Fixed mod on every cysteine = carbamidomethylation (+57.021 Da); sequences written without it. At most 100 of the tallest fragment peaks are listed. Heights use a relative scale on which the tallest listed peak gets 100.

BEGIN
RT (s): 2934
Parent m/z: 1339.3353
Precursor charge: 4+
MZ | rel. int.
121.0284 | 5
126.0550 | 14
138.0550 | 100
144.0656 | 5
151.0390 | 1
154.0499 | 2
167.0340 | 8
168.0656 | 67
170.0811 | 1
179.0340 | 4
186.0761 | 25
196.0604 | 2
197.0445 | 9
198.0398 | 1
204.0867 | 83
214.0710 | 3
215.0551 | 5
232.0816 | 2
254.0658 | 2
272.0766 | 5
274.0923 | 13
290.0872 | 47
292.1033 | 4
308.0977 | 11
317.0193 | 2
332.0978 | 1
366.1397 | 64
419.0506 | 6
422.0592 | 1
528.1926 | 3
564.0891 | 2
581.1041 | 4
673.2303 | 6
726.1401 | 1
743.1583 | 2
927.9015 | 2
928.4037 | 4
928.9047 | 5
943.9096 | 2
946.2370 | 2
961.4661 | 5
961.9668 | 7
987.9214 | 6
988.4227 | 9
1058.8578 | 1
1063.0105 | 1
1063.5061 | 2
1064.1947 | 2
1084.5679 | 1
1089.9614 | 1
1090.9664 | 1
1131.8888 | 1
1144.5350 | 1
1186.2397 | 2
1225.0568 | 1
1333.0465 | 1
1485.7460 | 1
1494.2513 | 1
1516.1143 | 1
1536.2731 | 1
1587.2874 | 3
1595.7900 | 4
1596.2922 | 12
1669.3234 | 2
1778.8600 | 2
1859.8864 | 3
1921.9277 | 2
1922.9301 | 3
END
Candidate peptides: unknown
Precursor neutral mass: 5353.312 Da

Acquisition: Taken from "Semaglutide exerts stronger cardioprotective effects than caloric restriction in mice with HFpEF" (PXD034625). Source organism: Mus musculus. Experimental condition: material: blood plasma. Cleaved with trypsin. Spectra were acquired by HCD fragmentation.